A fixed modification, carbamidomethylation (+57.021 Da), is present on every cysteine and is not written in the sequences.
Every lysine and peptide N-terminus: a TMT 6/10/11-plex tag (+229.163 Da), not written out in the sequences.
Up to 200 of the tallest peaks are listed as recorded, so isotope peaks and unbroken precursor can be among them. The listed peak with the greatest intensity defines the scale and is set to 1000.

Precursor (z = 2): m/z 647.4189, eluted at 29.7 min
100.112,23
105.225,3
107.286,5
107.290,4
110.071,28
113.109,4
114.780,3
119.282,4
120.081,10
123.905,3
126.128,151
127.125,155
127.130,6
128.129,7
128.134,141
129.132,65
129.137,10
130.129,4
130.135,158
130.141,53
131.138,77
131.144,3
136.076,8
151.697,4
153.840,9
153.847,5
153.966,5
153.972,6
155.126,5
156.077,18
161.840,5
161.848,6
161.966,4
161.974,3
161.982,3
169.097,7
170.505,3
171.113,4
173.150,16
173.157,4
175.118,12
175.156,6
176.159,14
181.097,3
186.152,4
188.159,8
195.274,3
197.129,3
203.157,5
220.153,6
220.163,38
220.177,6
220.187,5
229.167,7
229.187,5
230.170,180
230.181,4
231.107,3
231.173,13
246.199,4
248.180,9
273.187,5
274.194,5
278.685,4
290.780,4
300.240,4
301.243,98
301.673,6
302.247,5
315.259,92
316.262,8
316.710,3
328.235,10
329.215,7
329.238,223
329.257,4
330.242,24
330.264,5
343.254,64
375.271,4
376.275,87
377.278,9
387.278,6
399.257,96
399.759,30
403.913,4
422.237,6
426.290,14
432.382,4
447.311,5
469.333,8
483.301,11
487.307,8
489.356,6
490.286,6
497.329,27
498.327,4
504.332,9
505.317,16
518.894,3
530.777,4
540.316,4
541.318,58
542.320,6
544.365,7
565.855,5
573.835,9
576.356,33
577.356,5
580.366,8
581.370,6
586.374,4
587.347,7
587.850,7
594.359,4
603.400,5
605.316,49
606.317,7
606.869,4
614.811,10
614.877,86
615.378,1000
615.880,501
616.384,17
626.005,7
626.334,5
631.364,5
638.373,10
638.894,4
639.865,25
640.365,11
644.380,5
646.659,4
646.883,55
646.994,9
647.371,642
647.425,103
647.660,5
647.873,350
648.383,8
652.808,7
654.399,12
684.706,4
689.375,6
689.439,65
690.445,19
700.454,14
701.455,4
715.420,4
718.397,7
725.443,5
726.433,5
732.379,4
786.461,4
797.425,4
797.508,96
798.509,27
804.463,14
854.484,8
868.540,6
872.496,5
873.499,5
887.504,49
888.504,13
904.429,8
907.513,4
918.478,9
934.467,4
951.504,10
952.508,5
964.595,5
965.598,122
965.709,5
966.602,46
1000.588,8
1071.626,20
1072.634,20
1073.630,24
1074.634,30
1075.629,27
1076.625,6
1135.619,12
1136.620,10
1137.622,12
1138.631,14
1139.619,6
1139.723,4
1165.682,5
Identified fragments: y1 +K at 376.275; y2 +Q at 504.332; y3 +V at 603.400; y4 +P at 700.454; y5 +P at 797.508; y5²⁺ at 399.257; y6 +A at 868.540; y7 +P at 965.598; y7²⁺ at 483.301; b1 +V at 329.238; b2 +P at 426.290; b3 +A at 497.329; y2-NH3 at 487.307; y3-NH3 at 586.374; a1 at 301.243; a3 at 469.333; PPVQ internal at 422.237; cleaved tag at 230.170; reporter ion at 126.128; reporter ion at 127.125; reporter ion at 127.130; reporter ion at 128.129; reporter ion at 128.134; reporter ion at 129.132; reporter ion at 129.137; reporter ion at 130.129; reporter ion at 130.135; reporter ion at 130.141; reporter ion at 131.138; reporter ion at 131.144; cleaved tag+i at 231.173; a1+i at 302.247; b1+i at 330.242; y1+i at 377.278; y5²⁺+i at 399.759; b3+i at 498.327; y4+i at 701.455; y5+i at 798.509; y7+i at 966.602
Assignment: VPAPPVQK (0.99)
PTMs: only the fixed ones
Chemical formula: C55[13C]8H106N12[15N]2O14
Monoisotopic mass: 1292.8222 Da
Precursor error: +0.8 ppm
Share of listed intensity explained: 32%
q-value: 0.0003
Organism: Oceanidesulfovibrio marinus
Measured neutral mass: 1292.823 Da
Residues whose order the peaks leave open: none
Likely interfering peptide: IM(ox)DIAEK, 2+, precursor 647.38. Ions: b2 at 490.286; y2 at 505.317; y3 at 576.356; b3 at 605.316; y4 at 689.439; b4 at 718.397; y5 at 804.463; b6 at 918.478; y6 at 951.504

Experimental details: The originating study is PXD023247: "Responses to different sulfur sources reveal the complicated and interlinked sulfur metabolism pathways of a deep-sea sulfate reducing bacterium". Origin (species): Oceanidesulfovibrio marinus. Sample details: run type: fraction series; strain: CS1; material: cells. Protease for the digest: trypsin. Fragmentation was carried out by HCD, with Q Exactive Plus as the instrument.